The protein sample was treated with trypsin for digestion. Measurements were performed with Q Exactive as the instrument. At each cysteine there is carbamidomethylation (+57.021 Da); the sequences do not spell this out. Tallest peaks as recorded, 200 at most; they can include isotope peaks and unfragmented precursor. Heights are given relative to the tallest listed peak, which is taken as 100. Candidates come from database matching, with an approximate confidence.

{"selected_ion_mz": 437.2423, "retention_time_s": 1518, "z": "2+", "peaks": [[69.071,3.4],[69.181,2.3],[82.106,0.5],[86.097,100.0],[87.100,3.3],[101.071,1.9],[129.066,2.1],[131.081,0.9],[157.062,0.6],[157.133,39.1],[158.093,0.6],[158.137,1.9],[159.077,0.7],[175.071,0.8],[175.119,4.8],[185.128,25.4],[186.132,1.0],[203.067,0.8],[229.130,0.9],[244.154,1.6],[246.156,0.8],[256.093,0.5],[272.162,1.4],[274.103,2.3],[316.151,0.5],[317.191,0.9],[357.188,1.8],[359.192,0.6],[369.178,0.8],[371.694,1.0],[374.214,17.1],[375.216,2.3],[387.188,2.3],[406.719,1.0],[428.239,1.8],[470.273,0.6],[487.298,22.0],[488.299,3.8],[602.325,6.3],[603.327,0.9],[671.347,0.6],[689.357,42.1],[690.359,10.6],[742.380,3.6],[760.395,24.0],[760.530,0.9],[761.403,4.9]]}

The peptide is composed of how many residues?
A total of 9 residues.

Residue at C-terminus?
Arginine (R)

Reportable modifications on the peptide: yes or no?
No, there is none to report.

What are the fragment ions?
86.097 (L/I immonium), 87.100 (L/I immonium isotope), 101.071 (internal GA-CO), 129.066 (internal GA), 131.081 (internal AS-CO), 157.133 (a2), 158.093 (y1-NH3), 158.137 (a2 isotope), 159.077 (internal AS), 175.071 (internal SD-CO), 175.119 (y1), 185.128 (b2), 186.132 (b2 isotope), 203.067 (internal SD), 229.130 (y2-NH3), 244.154 (y5++), 246.156 (y2), 256.093 (internal ASD-H2O), 272.162 (b3), 274.103 (internal ASD), 316.151 (internal SDL), 317.191 (y3), 357.188 (y4-NH3), 359.192 (a4), 369.178 (b4-H2O), 371.694 (y8-H2O++), 374.214 (y4), 375.216 (y4 isotope), 387.188 (b4), 428.239 (parent-H2O++), 470.273 (y5-NH3), 487.298 (y5), 488.299 (y5 isotope), 602.325 (y6), 603.327 (y6 isotope), 671.347 (y7-H2O), 689.357 (y7), 690.359 (y7 isotope), 742.380 (y8-H2O), 760.395 (y8), 761.403 (y8 isotope)

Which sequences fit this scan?
IASDLGAAR
ID confidence: 99%

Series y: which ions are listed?
y1, y2, y3, y4, y5, y6, y7 and y8.

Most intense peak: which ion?
You are looking at L/I immonium at m/z 86.097, which corresponds to the immonium ion of leucine or isoleucine.

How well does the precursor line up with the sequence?
Against the calculated m/z of 437.2431, the error is -1.8 ppm.